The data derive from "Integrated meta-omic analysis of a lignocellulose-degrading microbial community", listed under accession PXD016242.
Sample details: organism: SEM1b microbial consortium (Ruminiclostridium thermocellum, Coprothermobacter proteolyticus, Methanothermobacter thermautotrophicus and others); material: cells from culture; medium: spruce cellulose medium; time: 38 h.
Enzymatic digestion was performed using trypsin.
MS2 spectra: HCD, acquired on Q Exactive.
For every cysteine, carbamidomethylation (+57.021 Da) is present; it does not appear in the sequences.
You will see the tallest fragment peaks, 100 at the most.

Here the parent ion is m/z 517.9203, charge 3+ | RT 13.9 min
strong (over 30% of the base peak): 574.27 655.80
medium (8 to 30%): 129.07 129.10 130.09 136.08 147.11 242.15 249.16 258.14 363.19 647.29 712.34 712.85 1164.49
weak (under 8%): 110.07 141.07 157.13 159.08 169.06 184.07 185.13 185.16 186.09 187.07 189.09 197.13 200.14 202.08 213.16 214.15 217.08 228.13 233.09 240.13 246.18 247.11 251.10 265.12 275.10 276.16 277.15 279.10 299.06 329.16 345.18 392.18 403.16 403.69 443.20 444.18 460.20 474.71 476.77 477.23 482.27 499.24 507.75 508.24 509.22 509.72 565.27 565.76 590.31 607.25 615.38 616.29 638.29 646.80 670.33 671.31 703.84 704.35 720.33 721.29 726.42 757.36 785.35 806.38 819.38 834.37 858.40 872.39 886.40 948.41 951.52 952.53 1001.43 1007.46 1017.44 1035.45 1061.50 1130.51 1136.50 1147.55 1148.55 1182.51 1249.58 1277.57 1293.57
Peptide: GAIYDGRDNLNSEK (very strong)
Elemental formula: C64H102N20O25; Mass error: +4.2 ppm; Bond coverage: 10 of 13; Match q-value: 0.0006; Protein: Malic protein NAD-binding protein (Cthe_0344, A3DCA3); Position in protein: 218-231; Protein's organism: Acetivibrio thermocellus; Precursor neutral mass: 1550.739 Da; Residues the ladder does not order: G1-A2, D5-R7
Labelled peaks: 129.07 (b2) | 129.10 (y1-H2O) | 130.09 (y1-NH3) | 136.08 (immonium Y) | 147.11 (y1) | 157.13 (internal AI-CO) | 184.07 (internal NS-H2O) | 185.13 (internal AI) | 189.09 (internal SE-CO) | 200.14 (internal NL-CO) | 202.08 (internal NS) | 214.15 (a3) | 217.08 (internal SE) | 228.13 (internal NL) | 242.15 (b3) | 249.16 (internal IY-CO) | 251.10 (internal YD-CO) | 258.14 (y2-H2O) | 276.16 (y2) | 277.15 (internal IY) | 279.10 (internal YD) | 329.16 (internal DGR) | 345.18 (y3-H2O) | 363.19 (y3) | 392.18 (internal IYD) | 443.20 (internal GRDN) | 444.18 (internal DGRD) | 460.20 (y4-NH3) | 477.23 (y4) | 507.75 (y9-H2O 2+) | 508.24 (y9-NH3 2+) | 565.27 (y10-H2O 2+) | 565.76 (y10-NH3 2+) | 574.27 (y10 2+) | 590.31 (y5) | 646.80 (y11-H2O 2+) | 647.29 (y11-NH3 2+) | 655.80 (y11 2+) | 703.84 (y12-NH3 2+) | 704.35 (y6) | 712.34 (y12 2+) | 712.85 (y12 2+ 13C) | 819.38 (y7) | 1130.51 (y10-NH3) | 1293.57 (y11-NH3)